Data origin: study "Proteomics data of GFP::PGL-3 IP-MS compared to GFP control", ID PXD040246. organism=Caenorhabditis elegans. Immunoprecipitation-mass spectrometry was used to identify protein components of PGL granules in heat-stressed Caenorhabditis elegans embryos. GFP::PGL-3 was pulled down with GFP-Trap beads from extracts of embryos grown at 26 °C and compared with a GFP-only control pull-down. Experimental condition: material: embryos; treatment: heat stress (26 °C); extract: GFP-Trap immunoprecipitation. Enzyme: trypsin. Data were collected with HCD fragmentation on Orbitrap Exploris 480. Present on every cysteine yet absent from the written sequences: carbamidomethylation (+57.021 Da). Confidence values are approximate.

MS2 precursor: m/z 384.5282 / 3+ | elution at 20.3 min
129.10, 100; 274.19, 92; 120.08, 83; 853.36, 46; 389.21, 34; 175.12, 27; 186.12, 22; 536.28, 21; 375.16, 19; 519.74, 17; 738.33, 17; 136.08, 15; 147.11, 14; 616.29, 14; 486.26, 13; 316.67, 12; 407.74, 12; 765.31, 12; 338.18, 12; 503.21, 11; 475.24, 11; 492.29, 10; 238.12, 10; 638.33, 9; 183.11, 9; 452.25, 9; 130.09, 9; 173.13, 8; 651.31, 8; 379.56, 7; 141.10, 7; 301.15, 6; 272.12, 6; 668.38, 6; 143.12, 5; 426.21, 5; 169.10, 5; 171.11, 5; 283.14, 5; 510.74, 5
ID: LGKDSDFDVR
Match confidence: 99%
Runners-up: none found
Modified residues: none; Chemical formula: C49H78N14O18; Calculated mass: 1150.5619 Da; Mass error: +0.8 ppm; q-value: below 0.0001; From protein: Probable serine/threonine-protein phosphatase PP2A regulatory subunit (paa-1, Q09543); Residues: 569-578; Taxon: Caenorhabditis elegans; Measured neutral mass: 1150.563 Da
Fragment annotation: 274.19: y2; 120.08: imm(F); 853.36: y7; 389.21: y3; 175.12: y1; 186.12: int GK; 536.28: y4; 519.74: y9²⁺; 738.33: y6; 616.29: b6; 651.31: y5; 141.10: b3-H2O²⁺; 301.15: int GKD; 143.12: a2; 171.11: b2; 510.74: y9-H2O²⁺